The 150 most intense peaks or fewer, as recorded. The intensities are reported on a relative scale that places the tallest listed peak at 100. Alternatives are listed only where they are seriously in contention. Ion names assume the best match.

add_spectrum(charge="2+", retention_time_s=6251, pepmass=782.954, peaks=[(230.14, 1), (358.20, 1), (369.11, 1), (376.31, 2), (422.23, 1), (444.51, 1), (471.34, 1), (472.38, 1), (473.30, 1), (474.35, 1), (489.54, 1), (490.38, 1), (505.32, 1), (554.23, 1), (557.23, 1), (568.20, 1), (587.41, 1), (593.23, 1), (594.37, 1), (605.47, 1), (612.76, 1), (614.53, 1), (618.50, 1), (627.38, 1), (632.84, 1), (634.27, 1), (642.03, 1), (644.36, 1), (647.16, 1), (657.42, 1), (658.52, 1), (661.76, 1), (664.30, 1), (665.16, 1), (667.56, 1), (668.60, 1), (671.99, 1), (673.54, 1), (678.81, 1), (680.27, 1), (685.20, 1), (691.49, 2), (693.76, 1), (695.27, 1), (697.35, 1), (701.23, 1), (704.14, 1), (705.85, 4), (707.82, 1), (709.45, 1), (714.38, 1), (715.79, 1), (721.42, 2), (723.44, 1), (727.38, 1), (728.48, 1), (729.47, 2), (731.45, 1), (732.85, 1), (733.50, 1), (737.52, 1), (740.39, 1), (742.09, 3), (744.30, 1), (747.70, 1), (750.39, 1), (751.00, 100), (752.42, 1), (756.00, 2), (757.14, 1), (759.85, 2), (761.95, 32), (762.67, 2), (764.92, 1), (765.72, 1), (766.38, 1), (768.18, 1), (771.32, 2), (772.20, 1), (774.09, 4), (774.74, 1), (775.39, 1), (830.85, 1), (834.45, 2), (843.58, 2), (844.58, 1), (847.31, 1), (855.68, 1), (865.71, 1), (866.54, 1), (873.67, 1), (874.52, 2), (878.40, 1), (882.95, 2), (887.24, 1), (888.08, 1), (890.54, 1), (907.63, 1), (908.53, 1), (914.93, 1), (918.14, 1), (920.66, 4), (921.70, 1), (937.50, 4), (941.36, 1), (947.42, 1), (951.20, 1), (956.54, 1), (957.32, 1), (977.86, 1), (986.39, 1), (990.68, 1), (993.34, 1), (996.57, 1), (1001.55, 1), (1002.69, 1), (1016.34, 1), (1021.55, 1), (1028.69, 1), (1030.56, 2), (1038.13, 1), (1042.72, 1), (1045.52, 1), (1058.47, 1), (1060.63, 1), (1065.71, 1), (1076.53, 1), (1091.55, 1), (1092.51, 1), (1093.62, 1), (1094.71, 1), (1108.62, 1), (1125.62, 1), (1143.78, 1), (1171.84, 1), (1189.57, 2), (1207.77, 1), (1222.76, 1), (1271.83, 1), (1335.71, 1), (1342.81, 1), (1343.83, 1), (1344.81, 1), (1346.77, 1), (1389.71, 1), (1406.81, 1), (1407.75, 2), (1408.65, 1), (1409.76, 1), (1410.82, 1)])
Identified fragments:
376.31,y1
721.42,y4
774.09,precursor-H2O^2
Peptide matches: {"(tmt)-QLM(ox)LLSEEK(tmt)": "90%"}
Modified residues: a TMT 6/10/11-plex tag on the N-terminus, oxidation on M3 and a TMT 6/10/11-plex tag on K9; Share of listed intensity explained: 3%; Cleavages seen: 2 of 8; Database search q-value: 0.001; Source protein: Protein Hook homolog 2 (HOOK2, Q96ED9); Protein's organism: Homo sapiens; Neutral mass: 1563.893 Da

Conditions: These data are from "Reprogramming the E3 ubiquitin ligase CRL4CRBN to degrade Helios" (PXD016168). The specimen is from Homo sapiens. Sample details: run type: fraction series; strain: Jurkat; material: cells; health: T-cell acute lymphoblastic leukemia cell line; time: 4 hours; tmt channels: vehicle (DMSO) x3, ALV1 1 µM, ALV2 1 µM; fraction: 7. Peptides were generated by digestion with trypsin. Instrument and fragmentation method: Orbitrap Fusion Lumos, CID. Fragment masses are of low resolution, good to about 0.5 m/z.